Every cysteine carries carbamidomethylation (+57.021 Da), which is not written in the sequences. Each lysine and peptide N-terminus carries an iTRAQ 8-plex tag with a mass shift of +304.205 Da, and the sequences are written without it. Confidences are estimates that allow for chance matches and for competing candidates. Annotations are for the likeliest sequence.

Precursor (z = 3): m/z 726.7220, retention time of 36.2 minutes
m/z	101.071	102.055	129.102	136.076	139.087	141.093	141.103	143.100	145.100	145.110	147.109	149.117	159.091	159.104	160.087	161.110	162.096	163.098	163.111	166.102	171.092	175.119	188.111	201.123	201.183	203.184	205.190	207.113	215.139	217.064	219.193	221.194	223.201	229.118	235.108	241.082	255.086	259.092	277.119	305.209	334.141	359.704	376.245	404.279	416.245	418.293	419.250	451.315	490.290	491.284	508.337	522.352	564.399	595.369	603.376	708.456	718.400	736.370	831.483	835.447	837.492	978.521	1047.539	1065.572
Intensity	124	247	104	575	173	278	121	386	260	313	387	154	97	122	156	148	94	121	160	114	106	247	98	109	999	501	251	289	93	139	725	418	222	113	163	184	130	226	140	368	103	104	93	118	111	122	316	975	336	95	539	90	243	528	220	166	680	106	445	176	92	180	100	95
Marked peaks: y1 +K at 451.315, y2 +G at 508.337, y3 +S at 595.369, y4 +L at 708.456, y5 +E at 837.492, b1 +N at 419.250, b2 +A at 490.290, b3 +L at 603.376, b4 +D at 718.400, b5 +L at 831.483, b6 +M(ox) at 978.521, b7-18 at 1047.539, Imm-E at 102.055, tag ion at 305.209
Best match: NALDLM(ox)SFEELSGK
Chance of being right: 0.99
Chemical formula: C81[13C]14H156N22[15N]2O31S; Calculated monoisotopic mass: 2177.1499 Da; Precursor mass error: -2.6 ppm; Bonds covered: 11 of 13; Protein: NADPH-dependent FMN reductase (MAE_02900, B0JMU8); Position in protein: 90-103; Protein's organism: Microcystis aeruginosa; Measured neutral mass: 2177.144 Da; Order not shown by the fragments: S7-E9

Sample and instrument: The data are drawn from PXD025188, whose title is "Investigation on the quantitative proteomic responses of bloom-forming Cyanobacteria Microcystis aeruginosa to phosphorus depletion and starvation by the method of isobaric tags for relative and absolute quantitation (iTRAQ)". Source organism: Microcystis aeruginosa. The study asks how phosphorus limitation changes the proteome of the bloom-forming cyanobacterium Microcystis aeruginosa FACHB-905 and its microcystin production. Cultures were grown for 7 days at 5.4, 0.054 or 0 mg/L phosphorus, and biological replicates were combined in one 8-plex iTRAQ experiment. The runs are the 15 SCX fractions of that single labelled mixture. The digest was prepared with trypsin. Acquisition: HCD on Q Exactive HF.